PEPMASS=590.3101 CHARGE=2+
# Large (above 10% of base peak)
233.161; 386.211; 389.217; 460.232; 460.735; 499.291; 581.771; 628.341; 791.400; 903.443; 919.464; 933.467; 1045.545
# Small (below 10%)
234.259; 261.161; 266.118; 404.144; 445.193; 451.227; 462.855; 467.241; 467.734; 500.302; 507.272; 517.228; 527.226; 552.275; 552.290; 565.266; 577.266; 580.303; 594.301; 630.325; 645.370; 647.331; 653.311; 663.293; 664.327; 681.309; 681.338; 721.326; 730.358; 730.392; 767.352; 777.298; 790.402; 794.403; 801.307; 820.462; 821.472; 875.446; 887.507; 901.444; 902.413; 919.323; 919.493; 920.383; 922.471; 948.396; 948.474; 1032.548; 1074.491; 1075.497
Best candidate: FLQYELGGPR 99%
Modifications: none | Elemental formula: C55H82N14O15 | Precursor mass error: -2.3 ppm | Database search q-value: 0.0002 | Observed mass: 1178.606 Da
What each peak is:
233.161 a2
261.161 b2
386.211 y4
389.217 b3
451.227 y8-H2O++
460.232 y8++
499.291 y5
552.275 b4
628.341 y6
681.309 b5
791.400 y7
794.403 b6
901.444 y8-H2O
919.464 y8
1032.548 y9

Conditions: Derived from Nicotiana benthamiana. Experimental condition: material: leaf; treatment: TurboID-EYFP-p14 (bait); extract: streptavidin enrichment of biotinylated proteins; dose: 200 µM biotin; time: 40 h post-infiltration plus 6 h biotin; method: timsTOF Pro 2, DDA. Proteins were digested with trypsin.